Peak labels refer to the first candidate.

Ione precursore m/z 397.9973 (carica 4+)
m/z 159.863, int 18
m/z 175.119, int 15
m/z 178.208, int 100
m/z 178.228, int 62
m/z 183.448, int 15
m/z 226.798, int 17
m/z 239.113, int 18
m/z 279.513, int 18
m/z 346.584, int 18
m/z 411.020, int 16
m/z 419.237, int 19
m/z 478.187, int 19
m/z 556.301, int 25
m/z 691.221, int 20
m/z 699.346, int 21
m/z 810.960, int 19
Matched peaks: y1+ +R at 175.119; y3+ +PF at 419.237; y4+ +H at 556.301
Candidates, best first:
  AK[GG]LPLGLLLHPFR (0.90)
Monoisotopic mass: 1587.9613 Da; Error: -0.8 ppm; Backbone bonds with an ion: 3 of 12; Source protein: Protein transport protein Sec24B (SEC24B, O95487); Position in protein: 577-589; Observed mass: 1587.960 Da

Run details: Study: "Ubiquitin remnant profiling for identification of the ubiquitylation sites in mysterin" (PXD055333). Sample origin: Homo sapiens. Sample conditions: strain: HEK293T; material: cells; genotype: mysterin RING finger mutant (H4014N) overexpression; extract: K-ε-GG ubiquitin remnant peptide enrichment. Protein cleavage by trypsin. Mass spectrometer: Orbitrap Fusion Lumos. Fragmentation method: HCD.